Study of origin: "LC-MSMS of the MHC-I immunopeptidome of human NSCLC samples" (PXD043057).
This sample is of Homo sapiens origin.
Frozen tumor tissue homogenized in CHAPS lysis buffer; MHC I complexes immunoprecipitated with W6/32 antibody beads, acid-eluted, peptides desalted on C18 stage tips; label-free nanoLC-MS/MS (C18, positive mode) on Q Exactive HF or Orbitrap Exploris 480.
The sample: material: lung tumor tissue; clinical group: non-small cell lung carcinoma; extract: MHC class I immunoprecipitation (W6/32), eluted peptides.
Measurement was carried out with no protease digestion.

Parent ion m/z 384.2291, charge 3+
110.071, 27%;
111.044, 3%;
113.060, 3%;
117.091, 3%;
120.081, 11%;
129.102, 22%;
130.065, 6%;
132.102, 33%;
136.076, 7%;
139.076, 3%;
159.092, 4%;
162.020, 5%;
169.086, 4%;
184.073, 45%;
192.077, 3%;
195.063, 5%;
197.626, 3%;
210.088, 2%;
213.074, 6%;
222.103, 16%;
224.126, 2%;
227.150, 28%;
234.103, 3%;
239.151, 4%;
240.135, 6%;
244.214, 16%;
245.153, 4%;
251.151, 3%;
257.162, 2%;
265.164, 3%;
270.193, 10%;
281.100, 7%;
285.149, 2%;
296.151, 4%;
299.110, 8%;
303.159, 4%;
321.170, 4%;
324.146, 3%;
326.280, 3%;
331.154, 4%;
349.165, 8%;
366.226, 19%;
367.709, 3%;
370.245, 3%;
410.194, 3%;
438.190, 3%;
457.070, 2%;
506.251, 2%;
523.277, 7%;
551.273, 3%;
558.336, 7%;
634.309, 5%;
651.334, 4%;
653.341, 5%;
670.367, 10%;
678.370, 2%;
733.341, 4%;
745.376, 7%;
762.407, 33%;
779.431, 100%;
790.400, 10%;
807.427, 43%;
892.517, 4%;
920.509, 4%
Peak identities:
ion	m/z
y(1)	132.102
b(2)	257.162
b(3)	370.245
b(5)	670.367
b(6)	807.427
b(7)	920.509
b(2)-H2O	239.151
b(2)-NH3	240.135
b(2)-H2O²⁺	120.081
b(5)-NH3	653.341
b(6)-NH3	790.400
a(6)	779.431
a(7)	892.517
internal-NWH	438.190
internal-INWH	551.273
Imm-H	110.071
Imm-W	159.092
Possible identities: {"KQINWHLVL": "99%"}
Modifications: none; Chemical formula: C55H87N15O12; Monoisotopic mass: 1149.6659 Da; Mass error: -0.3 ppm; Observed mass: 1149.665 Da